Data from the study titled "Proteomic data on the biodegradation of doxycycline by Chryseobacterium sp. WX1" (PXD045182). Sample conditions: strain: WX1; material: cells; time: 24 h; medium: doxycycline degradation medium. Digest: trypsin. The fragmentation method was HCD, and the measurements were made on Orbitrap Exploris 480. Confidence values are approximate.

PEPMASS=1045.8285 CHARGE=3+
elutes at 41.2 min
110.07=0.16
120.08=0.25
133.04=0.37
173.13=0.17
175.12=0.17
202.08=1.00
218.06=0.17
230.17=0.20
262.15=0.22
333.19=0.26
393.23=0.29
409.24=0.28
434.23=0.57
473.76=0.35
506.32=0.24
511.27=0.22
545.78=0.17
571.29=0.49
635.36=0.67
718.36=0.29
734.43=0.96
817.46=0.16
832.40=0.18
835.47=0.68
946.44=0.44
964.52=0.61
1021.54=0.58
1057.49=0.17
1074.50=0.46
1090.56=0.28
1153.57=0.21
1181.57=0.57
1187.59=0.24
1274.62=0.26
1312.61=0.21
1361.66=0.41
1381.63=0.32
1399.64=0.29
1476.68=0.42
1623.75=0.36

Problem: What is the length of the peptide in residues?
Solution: It has 25 residues.

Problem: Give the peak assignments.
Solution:
175.12 → y1+
262.15 → y2+
333.19 → y3+
434.23 → y4+
571.29 → y5+
718.36 → y6+
832.40 → y7+
1074.50 → y9+
1187.59 → y10+
1274.62 → y11+
1361.66 → y12+
1476.68 → y13+
1623.75 → y14+
393.23 → b1+
506.32 → b2+
635.36 → b3+
734.43 → b4+
835.47 → b5+
964.52 → b6+
1021.54 → b7+
1181.57 → b8+
1312.61 → b9+
1399.64 → b10+
1057.49 → y9-NH3+
817.46 → b5-H2O+
1381.63 → b10-H2O+
1153.57 → a8+
218.06 → int GC[+57.0215]
110.07 → immonium H
120.08 → immonium F
133.04 → immonium C(cam)
230.17 → tag ion

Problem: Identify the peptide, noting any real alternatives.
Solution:
1. [+229.1629]-YIEVTEGC[+57.0215]MSLFDSSLQNNFHTASR (near certain, 99%)

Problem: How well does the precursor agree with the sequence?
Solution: Theoretical m/z 1045.8286; mass error -0.1 ppm.

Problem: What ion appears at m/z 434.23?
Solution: The signal at m/z 434.23 is annotated y4+: the last 4 residues (TASR), charge 1+.